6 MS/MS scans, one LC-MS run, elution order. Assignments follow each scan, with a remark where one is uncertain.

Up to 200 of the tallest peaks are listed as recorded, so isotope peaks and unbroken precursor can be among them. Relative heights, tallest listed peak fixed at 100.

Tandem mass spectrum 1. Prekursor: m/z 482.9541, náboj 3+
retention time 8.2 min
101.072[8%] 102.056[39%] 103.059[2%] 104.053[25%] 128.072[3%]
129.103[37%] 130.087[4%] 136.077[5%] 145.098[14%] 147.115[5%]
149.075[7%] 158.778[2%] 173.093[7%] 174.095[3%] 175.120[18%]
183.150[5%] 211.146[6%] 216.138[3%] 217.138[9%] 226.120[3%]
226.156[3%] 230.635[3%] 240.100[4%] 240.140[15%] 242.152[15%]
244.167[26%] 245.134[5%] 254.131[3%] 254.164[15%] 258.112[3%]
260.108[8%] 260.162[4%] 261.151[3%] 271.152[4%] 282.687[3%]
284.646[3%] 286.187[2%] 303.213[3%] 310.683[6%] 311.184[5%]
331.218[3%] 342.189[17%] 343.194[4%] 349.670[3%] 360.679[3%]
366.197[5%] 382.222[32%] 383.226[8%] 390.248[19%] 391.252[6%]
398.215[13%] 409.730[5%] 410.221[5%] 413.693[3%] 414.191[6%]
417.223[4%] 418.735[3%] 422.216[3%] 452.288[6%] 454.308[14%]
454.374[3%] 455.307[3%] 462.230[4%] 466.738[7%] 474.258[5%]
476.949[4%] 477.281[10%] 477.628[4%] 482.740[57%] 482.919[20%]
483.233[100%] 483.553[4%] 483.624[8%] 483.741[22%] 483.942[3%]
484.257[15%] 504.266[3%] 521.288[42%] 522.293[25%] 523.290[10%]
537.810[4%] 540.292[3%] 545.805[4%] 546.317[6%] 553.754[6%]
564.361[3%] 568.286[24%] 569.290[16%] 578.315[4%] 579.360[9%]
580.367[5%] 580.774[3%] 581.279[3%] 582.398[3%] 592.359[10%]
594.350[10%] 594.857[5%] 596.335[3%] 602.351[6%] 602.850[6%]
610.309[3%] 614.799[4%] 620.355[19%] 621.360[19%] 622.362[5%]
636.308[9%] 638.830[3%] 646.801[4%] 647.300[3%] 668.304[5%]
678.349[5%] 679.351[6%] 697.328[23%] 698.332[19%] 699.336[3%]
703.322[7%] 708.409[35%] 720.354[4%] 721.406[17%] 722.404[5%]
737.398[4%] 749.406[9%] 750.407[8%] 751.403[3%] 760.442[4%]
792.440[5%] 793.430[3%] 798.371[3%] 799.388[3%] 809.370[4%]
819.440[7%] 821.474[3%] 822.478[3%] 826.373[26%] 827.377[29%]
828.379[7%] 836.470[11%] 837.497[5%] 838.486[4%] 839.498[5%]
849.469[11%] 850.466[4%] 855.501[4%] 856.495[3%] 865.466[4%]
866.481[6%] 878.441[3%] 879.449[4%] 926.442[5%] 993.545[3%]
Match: none found

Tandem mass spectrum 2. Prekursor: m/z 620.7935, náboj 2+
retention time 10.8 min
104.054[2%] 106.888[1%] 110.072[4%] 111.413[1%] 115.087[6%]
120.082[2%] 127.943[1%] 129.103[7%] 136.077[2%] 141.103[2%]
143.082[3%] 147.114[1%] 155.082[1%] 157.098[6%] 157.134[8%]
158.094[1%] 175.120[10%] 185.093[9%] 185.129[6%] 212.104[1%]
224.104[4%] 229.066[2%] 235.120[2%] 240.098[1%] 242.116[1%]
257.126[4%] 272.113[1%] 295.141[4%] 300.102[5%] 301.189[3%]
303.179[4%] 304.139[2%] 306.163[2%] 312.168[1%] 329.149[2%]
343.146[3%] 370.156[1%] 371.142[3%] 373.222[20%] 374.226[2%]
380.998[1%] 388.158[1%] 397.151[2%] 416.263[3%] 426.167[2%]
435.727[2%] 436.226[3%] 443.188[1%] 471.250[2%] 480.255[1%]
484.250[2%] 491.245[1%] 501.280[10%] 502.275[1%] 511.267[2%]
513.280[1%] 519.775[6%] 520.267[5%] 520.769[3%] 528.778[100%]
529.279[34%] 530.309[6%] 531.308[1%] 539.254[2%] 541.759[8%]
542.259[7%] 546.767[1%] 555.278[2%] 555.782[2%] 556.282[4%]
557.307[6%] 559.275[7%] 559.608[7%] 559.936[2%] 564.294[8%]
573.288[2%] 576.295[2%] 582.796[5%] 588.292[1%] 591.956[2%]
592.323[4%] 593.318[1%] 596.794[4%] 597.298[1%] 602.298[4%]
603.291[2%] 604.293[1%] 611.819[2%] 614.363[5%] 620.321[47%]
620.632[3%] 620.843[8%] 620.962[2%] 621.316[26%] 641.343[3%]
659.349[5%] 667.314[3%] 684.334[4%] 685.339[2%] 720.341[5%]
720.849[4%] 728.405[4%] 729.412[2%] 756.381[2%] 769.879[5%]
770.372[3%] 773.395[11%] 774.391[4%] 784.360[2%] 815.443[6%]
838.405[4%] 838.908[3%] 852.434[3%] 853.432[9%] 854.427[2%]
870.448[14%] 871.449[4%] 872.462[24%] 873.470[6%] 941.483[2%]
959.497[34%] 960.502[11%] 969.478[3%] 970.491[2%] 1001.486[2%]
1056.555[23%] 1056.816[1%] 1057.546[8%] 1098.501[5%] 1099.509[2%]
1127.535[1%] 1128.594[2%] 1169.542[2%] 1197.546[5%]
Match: AAN[Ammonia-loss]MPNENIQR (0.75)
Ion assignments:
ion	m/z
imm. M	104.05
a2	115.09
b2	143.08
y1-NH3	158.09
y1	175.12
a3	212.10
b3	240.10
y2	303.18
a4	343.15
b4	371.14
y3	416.26
y7^2	435.73
y4-NH3	513.28
y4	530.31
y4 M+1	531.31
y5-H2O	641.34
y5	659.35
y6	773.40
y7-H2O	852.43
y7	870.45
y7 M+1	871.45
y8	1001.49
y9	1098.50
y9 M+1	1099.51
y10	1169.54

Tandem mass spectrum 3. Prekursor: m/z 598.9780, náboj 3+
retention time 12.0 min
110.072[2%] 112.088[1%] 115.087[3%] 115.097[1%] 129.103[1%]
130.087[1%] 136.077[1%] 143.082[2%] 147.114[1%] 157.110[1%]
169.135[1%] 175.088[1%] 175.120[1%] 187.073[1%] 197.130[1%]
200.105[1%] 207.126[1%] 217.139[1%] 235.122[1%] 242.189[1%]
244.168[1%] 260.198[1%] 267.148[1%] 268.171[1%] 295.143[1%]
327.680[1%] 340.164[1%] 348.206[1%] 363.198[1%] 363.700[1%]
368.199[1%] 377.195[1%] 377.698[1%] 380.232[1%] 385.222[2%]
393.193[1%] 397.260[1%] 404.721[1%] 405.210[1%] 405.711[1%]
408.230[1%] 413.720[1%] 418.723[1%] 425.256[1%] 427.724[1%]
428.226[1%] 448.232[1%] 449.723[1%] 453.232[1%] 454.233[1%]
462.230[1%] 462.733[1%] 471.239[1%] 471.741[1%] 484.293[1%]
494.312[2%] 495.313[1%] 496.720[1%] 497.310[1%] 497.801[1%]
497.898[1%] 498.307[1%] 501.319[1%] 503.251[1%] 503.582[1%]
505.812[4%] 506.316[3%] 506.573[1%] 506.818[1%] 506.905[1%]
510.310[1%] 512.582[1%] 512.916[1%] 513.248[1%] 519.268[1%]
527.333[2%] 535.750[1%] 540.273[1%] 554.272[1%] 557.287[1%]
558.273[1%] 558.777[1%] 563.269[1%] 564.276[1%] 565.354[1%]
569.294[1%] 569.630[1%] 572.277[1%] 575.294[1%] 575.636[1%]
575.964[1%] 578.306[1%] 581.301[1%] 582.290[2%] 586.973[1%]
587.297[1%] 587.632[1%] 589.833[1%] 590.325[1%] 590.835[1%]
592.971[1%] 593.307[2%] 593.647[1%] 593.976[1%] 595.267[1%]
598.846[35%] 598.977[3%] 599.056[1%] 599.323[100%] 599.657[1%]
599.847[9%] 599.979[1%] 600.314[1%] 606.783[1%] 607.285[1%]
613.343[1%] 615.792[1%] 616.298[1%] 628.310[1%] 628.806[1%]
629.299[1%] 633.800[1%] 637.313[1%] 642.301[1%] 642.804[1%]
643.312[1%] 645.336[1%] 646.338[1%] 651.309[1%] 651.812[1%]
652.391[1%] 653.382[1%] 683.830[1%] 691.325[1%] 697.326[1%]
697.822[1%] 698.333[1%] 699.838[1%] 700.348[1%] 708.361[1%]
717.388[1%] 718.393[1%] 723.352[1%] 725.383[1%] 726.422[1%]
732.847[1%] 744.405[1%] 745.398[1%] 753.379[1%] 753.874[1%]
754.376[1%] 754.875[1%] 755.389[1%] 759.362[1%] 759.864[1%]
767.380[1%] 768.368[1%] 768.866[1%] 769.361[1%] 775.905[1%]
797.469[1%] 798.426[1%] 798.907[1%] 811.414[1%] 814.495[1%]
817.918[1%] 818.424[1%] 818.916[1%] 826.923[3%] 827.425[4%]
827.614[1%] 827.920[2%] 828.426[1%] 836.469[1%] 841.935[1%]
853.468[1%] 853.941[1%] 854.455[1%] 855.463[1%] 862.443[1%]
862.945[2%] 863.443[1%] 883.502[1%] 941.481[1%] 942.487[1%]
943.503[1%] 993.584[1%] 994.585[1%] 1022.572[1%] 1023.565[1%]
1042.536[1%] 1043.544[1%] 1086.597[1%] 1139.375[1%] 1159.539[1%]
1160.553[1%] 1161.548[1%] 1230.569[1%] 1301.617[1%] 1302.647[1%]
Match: AAGYRPHTSW[Oxidation]SAPHIK (0.90)
Mods: oxidation on W10; Monoisotopic mass: 1793.8962 Da; Error: +8.9 ppm; Matched intensity: 25%; Protein's organism: Acididesulfobacillus acetoxydans
Ion assignments:
ion	m/z
imm. H	110.07
imm. R-NH3	112.09
a2	115.09
y1-H2O	129.10
y1-NH3	130.09
imm. Y	136.08
b2	143.08
y1	147.11
b3	200.11
internal PH-CO	207.13
internal PH	235.12
y2-H2O	242.19
y2	260.20
internal PHI	348.21
b7^2	377.20
b7^2 M+1	377.70
y3-NH3	380.23
internal SAPH	393.19
y3	397.26
y7-H2O^2	418.72
b8^2	427.72
b8^2 M+1	428.23
internal AGYR	448.23
b9-H2O^2	462.23
b9-H2O^2 M+1	462.73
b9^2	471.24
b9^2 M+1	471.74
y4	494.31
y4 M+1	495.31
b5	519.27
b10-H2O^2	563.27
y5	565.35
b10^2	572.28
y15^3	575.29
y10-H2O^2	581.30
precursor-H2O^3	592.97
precursor-NH3^3	593.31
precursor-NH3^3 M+1	593.65
precursor-NH3^3 M+2	593.98
precursor^3	598.98
b11-H2O^2	606.78
b11-H2O^2 M+1	607.29
b11^2	615.79
b11^2 M+1	616.30
b12-H2O^2	642.30
b12-H2O^2 M+1	642.80
b12-H2O^2 M+2	643.31
b12^2	651.31
b12^2 M+1	651.81
y6	652.39
b13-NH3^2	691.33
b13^2	699.84
y12-NH3^2	708.36
b7	753.38
b7 M+1	754.38
b14-H2O^2	759.36
b14-H2O^2 M+1	759.86
b14^2	768.37
b14^2 M+1	768.87
b14^2 M+2	769.36
y13^2	798.43
y14-H2O^2	817.92
y14-H2O^2 M+1	818.42
y14^2	826.92
y14^2 M+1	827.43
y14^2 M+2	827.92
y14^2 M+3	828.43
y15-NH3^2	853.94
y7	854.46
y7 M+1	855.46
y15^2	862.44
y15^2 M+1	862.95
y15^2 M+2	863.44
y8	941.48
y8 M+1	942.49
y9	1042.54
y9 M+1	1043.54
b11	1230.57
b12	1301.62

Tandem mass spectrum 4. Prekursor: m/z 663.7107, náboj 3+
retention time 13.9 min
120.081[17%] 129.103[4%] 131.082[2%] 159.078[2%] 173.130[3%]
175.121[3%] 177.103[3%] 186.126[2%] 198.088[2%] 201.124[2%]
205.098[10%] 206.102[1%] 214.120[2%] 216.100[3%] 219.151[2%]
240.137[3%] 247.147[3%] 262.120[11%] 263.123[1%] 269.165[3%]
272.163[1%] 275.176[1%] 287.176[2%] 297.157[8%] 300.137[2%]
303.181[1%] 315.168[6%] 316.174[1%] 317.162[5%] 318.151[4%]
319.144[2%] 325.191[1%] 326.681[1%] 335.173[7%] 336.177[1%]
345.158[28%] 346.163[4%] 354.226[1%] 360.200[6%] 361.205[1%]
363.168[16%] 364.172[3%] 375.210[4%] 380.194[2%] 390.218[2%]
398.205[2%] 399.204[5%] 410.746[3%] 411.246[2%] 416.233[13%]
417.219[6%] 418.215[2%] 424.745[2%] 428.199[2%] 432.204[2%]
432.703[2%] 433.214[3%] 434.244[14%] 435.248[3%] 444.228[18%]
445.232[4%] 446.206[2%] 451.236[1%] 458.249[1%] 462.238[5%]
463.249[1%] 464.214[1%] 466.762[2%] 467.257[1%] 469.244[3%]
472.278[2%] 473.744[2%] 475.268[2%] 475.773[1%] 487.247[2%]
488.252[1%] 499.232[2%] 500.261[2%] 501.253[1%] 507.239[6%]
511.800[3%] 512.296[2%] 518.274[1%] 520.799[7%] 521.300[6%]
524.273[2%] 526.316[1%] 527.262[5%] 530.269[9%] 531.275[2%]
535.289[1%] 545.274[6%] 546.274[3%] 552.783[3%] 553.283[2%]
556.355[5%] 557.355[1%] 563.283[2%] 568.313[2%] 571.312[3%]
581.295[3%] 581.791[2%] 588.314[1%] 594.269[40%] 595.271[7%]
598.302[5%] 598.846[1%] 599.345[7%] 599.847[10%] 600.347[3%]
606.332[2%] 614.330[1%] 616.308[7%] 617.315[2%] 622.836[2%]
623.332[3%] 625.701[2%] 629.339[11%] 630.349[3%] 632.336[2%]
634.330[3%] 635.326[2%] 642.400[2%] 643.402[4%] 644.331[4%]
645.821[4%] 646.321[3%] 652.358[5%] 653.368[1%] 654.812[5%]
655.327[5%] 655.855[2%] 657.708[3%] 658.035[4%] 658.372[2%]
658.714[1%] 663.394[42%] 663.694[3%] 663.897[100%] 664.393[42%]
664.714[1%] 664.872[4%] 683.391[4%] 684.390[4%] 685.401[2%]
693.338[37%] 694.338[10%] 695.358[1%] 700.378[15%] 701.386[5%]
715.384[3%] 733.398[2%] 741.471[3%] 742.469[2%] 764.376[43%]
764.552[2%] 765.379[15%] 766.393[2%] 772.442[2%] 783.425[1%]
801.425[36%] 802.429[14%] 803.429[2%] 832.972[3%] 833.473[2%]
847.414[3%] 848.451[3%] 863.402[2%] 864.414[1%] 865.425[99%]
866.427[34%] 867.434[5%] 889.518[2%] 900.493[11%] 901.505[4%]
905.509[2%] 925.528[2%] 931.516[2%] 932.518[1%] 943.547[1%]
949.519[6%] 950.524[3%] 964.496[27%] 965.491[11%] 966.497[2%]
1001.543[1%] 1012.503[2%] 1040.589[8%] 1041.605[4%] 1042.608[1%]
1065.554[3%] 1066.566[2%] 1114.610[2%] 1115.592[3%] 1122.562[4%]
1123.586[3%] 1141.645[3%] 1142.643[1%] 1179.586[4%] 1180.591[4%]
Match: NPIGRNPVTPW[Oxidation]GKPALGAK (0.40)
Ion assignments:
ion	m/z
y1-H2O	129.10
y2-NH3	201.12
y3	275.18
b3	325.19
b6^2	326.68
b7^2	375.21
b8-NH3^2	416.23
b8^2	424.75
b9-NH3^2	466.76
y9^2	472.28
b9^2	475.27
b9^2 M+1	475.77
y10^2	520.80
y10^2 M+1	521.30
y6	556.36
y6 M+1	557.36
y11^2	571.31
b11-NH3^2	616.31
y18^3	625.70
b12-H2O^2	644.33
b6	652.36
b6 M+1	653.37
precursor-H2O^3	657.71
y8	741.47
y8 M+1	742.47
b15^2	801.43
y16^2	832.97
y16^2 M+1	833.47
y17^2	889.52
b9-H2O	931.52
b9-H2O M+1	932.52
y9	943.55
b9	949.52
b9 M+1	950.52
y10	1040.59
y11	1141.65
y11 M+1	1142.64

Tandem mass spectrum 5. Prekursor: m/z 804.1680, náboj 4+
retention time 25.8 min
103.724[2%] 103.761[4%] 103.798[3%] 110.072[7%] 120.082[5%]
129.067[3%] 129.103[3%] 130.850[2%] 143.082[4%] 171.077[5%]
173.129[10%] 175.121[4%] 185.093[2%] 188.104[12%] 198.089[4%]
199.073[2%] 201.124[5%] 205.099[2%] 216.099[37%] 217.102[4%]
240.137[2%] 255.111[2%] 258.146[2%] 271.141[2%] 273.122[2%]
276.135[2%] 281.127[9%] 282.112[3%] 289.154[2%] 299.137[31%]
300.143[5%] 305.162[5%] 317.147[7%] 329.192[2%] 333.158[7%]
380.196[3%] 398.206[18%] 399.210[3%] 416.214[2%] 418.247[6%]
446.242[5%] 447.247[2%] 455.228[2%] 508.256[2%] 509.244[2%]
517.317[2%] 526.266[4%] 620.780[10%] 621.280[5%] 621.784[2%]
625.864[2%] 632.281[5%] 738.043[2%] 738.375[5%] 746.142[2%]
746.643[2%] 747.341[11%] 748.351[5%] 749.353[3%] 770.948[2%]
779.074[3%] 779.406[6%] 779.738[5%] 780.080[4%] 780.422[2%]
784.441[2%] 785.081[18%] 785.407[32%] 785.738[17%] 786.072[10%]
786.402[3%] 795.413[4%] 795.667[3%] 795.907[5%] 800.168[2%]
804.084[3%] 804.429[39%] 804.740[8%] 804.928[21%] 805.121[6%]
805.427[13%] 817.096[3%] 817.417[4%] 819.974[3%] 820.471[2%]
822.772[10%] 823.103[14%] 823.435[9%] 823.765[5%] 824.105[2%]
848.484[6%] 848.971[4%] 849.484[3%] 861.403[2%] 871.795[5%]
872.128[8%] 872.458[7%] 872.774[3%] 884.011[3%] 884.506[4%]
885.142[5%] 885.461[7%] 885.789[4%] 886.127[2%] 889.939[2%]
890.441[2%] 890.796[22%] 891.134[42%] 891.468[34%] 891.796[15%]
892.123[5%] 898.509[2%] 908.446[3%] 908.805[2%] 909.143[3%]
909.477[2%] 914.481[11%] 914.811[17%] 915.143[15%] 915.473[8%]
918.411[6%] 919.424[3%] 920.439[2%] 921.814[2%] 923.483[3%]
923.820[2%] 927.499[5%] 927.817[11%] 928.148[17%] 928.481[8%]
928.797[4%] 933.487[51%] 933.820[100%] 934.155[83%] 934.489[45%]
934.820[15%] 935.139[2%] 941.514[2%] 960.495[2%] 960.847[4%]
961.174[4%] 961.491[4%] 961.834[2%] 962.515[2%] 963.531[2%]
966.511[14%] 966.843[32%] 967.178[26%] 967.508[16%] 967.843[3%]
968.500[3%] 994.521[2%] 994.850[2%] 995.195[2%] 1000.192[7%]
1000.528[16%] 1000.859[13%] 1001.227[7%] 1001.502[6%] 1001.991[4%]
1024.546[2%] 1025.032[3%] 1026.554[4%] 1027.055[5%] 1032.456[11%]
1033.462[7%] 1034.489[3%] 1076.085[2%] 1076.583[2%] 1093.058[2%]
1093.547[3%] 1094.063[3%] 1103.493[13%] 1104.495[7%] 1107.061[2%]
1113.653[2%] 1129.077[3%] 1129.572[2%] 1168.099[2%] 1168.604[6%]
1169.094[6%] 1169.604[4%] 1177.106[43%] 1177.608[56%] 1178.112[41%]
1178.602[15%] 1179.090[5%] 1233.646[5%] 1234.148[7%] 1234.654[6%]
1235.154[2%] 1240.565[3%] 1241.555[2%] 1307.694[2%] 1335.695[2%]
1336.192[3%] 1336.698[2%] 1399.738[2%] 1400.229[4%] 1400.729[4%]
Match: NTTVGAGFLPAHLRPIAGSLHANGNPW[Oxidation]SGER (0.70)
Ion assignments:
ion	m/z
imm. H	110.07
imm. F	120.08
internal GA	129.07
internal TV-CO	173.13
y1	175.12
a2	188.10
b2-H2O	198.09
b2-NH3	199.07
internal TV	201.12
internal GF	205.10
b2	216.10
b2 M+1	217.10
internal TVG-H2O	240.14
internal TVG	258.15
internal AGF	276.14
a3	289.15
b3-H2O	299.14
b3-H2O M+1	300.14
b3	317.15
internal GAGF	333.16
b4-H2O	398.21
b4-H2O M+1	399.21
b4	416.21
b5-H2O	455.23
b6-H2O	526.27
y11^2	620.78
y11^2 M+1	621.28
y11^2 M+2	621.78
y5-H2O	632.28
y6	747.34
y6 M+1	748.35
y6 M+2	749.35
b24^3	785.08
y23^3	822.77
y23^3 M+1	823.10
y23^3 M+2	823.44
y23^3 M+3	823.77
y7	861.40
y24^3	871.80
y24^3 M+1	872.13
y24^3 M+2	872.46
y17^2	889.94
y17^2 M+1	890.44
y25^3	890.80
y25^3 M+1	891.13
y25^3 M+2	891.47
y25^3 M+3	891.80
y26^3	914.48
y26^3 M+1	914.81
y26^3 M+2	915.14
y26^3 M+3	915.47
y8	918.41
y27^3	933.49
y27^3 M+1	933.82
y27^3 M+2	934.16
y27^3 M+3	934.49
y28^3	966.51
y28^3 M+1	966.84
y28^3 M+2	967.18
y28^3 M+3	967.51
y29^3	1000.19
y29^3 M+1	1000.53
y29^3 M+2	1000.86
y19^2	1024.55
y9	1032.46
y9 M+1	1033.46
y20^2	1093.06
y10	1103.49
y10 M+1	1104.50
y22-H2O^2	1168.10
y22^2	1177.11
y22^2 M+1	1177.61
y22^2 M+2	1178.11
y23^2	1233.65
y23^2 M+1	1234.15
y23^2 M+2	1234.65
y23^2 M+3	1235.15
y11	1240.57
y25^2	1335.70
y25^2 M+1	1336.19
y25^2 M+2	1336.70
y27^2	1399.74
y27^2 M+1	1400.23
y27^2 M+2	1400.73

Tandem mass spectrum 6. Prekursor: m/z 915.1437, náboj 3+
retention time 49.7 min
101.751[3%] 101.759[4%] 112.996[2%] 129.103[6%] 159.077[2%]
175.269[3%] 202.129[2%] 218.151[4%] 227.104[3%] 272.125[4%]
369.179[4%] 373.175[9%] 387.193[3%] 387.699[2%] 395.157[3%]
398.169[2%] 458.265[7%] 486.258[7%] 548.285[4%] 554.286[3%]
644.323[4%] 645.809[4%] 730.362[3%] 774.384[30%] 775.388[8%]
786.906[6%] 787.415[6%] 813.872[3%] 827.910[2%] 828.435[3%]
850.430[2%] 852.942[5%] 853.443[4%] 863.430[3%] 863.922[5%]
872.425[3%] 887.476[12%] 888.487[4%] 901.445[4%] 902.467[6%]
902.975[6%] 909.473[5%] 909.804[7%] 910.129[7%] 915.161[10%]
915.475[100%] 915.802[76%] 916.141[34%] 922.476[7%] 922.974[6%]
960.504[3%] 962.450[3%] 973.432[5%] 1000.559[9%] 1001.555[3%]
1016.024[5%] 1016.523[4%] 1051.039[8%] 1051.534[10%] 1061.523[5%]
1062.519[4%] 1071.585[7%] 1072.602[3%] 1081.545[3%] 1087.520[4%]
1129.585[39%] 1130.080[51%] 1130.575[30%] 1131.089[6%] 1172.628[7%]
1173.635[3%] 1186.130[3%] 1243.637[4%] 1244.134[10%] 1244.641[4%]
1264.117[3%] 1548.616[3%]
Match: TGVDLPELDVPGQDLTALLPEEMLR, carrying a sodium ion in place of a proton (+21.982 Da) at an undetermined site (0.90)
Protein's organism: Acididesulfobacillus acetoxydans
Ion assignments:
ion	m/z
b2	159.08
internal PE	227.10
internal GVD	272.13
internal DVPG	369.18
b4	373.18
y6^2	387.70
a5	458.27
b5	486.26
y4	548.29
internal PELDV	554.29
y6	774.38
y6 M+1	775.39
y15^2	852.94
y15^2 M+1	853.44
y7	887.48
y7 M+1	888.49
y16^2	902.47
y16^2 M+1	902.98
precursor-NH3^3	909.47
precursor-NH3^3 M+1	909.80
b9-H2O	922.48
y8	1000.56
y8 M+1	1001.56
y9	1071.59
y20^2	1129.59
y20^2 M+1	1130.08
y20^2 M+2	1130.58
y10	1172.63
y10 M+1	1173.64
y21^2	1186.13
y22^2	1243.64
y22^2 M+1	1244.13
y22^2 M+2	1244.64

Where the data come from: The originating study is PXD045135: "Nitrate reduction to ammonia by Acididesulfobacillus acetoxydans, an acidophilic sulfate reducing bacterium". Origin (species): Acididesulfobacillus acetoxydans. Conditions of this sample: strain: DSM 29876; material: cells; medium: anoxic basal medium with glycerol and yeast extract; time: mid-exponential phase; treatment: sulfate as electron acceptor (20 mM sulfate). The peptides come from proteins digested with trypsin. Note that the data were acquired on Orbitrap Exploris 480 with HCD fragmentation.